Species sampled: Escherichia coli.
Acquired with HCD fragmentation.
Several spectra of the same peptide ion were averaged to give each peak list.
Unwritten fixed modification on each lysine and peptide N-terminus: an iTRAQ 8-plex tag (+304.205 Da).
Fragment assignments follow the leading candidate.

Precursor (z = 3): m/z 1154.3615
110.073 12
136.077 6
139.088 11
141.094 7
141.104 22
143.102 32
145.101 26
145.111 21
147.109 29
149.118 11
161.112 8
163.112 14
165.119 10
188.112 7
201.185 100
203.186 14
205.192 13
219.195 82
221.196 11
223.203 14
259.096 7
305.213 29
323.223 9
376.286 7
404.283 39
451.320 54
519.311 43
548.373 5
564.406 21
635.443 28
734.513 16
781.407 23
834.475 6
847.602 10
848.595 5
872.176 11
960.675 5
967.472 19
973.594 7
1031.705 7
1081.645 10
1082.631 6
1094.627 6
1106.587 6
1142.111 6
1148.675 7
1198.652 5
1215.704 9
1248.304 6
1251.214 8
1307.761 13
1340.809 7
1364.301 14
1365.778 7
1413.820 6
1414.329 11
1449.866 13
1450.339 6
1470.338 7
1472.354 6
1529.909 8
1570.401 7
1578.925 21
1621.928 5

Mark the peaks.
451.32 y1; 564.41 y2; 635.44 y3; 734.51 y4; 847.60 y5; 960.68 y6; 404.28 b1; 519.31 b2; 781.41 b4; 967.47 b6; 1094.63 b11++; 1215.70 b13++; 1251.21 b14++; 1307.76 b15++; 1364.30 b16++; 1413.82 b17++; 376.29 a1; 305.21 intact tag; 848.60 y5 iso1; 1414.33 b17++ iso1

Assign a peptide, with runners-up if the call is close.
{"VDFDADKLKENLEALLVALK": "99%"}

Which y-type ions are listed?
y1, y2, y3, y4, y5 and y6.

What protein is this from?
Large ribosomal subunit protein uL1 (rplA, P0A7L0), residues 178 to 197.